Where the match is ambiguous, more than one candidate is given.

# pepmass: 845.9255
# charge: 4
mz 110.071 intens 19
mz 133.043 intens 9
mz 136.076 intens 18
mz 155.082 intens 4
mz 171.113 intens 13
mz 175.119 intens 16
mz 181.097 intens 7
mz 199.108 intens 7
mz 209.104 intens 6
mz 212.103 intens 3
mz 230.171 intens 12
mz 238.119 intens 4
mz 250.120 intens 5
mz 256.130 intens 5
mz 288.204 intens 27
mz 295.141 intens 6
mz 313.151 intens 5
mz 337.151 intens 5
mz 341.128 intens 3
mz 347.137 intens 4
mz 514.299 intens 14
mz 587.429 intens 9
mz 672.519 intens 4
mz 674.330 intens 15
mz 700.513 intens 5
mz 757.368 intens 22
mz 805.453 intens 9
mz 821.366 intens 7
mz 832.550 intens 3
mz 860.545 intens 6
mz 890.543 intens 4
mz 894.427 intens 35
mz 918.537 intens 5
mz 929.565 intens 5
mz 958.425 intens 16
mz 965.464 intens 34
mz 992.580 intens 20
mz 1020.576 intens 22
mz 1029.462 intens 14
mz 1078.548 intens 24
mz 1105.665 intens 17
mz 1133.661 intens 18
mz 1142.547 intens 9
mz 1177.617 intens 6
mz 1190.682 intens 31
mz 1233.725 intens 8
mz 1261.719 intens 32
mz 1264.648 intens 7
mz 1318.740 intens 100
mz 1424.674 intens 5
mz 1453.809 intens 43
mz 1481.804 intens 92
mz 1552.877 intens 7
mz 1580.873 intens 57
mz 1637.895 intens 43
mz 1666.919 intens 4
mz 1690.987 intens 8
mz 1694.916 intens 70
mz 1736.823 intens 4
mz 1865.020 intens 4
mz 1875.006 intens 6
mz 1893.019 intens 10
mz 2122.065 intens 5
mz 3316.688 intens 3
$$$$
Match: (tmt)-K(tmt)IC(cam)C(cam)IGAGYVGGPTC(cam)SVIAHM(ox)C(cam)PEIR
Confidence: 0.99
Modified residues: a TMT 6/10/11-plex tag on the N-terminus, a TMT 6/10/11-plex tag on K1, carbamidomethylation on C3, carbamidomethylation on C4, carbamidomethylation on C15, oxidation on M21 and carbamidomethylation on C22; Error: -0.2 ppm; Share of listed intensity explained: 95%; Cleavages seen: 21 of 25; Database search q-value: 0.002; Protein's organism: Homo sapiens; Neutral mass: 3379.673 Da
Fragment annotation:
mz,ion
1318.74,b8
1481.80,b9
1694.92,b12
1580.87,b10
1637.90,b11
1453.81,a9
894.43,y7-64
965.46,y8-64
1261.72,b7
1190.68,b6
288.20,y2
1078.55,y9-64
1020.58,b4
757.37,y6-64
992.58,a4
110.07,immonium H
1133.66,b5
136.08,immonium Y
1105.67,a5
958.43,y7
175.12,y1
674.33,y5
1029.46,y8
514.30,y4
171.11,int IG
230.17,cleaved tag
1893.02,b14
133.04,immonium C(cam)
1142.55,y9
587.43,b1
1233.73,a7
1552.88,a10
821.37,y6
199.11,int PT
1264.65,y11-64
181.10,int PT-18
860.55,b3
1177.62,y10-64
1875.01,b14-18
209.10,int AH
313.15,int GGPT
2122.07,b16-18
700.51,b2
256.13,int GPT
1424.67,y12-64
1736.82,y16-64
155.08,int GP
347.14,int C(cam)SV
238.12,int GPT-18
1865.02,a14
1666.92,a12
672.52,a2
212.10,int GGP
832.55,a3

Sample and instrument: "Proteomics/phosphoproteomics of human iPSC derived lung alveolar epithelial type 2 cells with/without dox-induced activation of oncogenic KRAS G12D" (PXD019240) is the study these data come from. Species: Homo sapiens. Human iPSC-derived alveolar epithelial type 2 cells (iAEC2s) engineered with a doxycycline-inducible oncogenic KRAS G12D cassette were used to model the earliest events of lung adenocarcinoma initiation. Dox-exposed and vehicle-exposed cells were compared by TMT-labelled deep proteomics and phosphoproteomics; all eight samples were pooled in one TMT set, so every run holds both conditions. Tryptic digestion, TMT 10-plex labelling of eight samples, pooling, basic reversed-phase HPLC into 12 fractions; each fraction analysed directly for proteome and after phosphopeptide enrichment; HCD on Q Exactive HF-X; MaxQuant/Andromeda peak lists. The sample: strain: iPSC line with NKX2-1 GFP and SFTPC tdTomato reporters; material: iPSC-derived alveolar epithelial type 2 cells; genotype: doxycycline-inducible KRAS G12D in AAVS1; extract: whole proteome; tmt mix: doxycycline vs vehicle. Proteolysis was carried out with trypsin. The instrument used was Q Exactive HF-X. Where isotope peaks gave a fragment's charge, it was converted to its singly charged m/z.